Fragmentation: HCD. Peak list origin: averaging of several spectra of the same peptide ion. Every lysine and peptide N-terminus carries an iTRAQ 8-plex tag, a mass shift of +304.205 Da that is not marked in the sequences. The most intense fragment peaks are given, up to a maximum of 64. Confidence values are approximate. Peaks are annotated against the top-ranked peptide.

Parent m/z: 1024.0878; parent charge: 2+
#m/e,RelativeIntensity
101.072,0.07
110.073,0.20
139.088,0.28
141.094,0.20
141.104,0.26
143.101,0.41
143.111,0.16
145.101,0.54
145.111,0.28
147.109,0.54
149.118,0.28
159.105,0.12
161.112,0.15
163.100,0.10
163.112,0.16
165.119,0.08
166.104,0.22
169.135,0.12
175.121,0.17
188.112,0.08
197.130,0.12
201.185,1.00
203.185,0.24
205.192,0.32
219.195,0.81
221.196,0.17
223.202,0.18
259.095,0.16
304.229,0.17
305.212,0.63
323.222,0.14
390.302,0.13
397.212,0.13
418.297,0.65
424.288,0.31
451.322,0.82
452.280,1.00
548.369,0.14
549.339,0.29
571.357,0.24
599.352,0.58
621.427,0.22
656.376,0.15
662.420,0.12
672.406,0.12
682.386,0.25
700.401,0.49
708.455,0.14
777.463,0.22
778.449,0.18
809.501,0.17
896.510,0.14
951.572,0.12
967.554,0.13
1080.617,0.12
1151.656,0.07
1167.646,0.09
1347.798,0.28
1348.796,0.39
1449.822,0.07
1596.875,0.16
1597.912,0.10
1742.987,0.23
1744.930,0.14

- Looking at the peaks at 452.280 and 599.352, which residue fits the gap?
  gap=147.072; residue=phenylalanine (F); residue mass=147.068

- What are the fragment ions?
    451.322 y1
  621.427 y3
  708.455 y4
  809.501 y5
  951.572 y7
  1080.617 y8
  1151.656 y9
  1347.798 y11
  452.280 b1
  599.352 b2
  700.401 b3
  896.510 b5
  967.554 b6
  1167.646 b8
  1596.875 b13
  682.386 b3-H2O
  424.288 a1
  571.357 a2
  672.406 a3
  397.212 internal-PVAE
  305.212 intact tag
  1348.796 y11 M+1

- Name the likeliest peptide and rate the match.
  {"FFTPVAEAATSGLK": 0.99}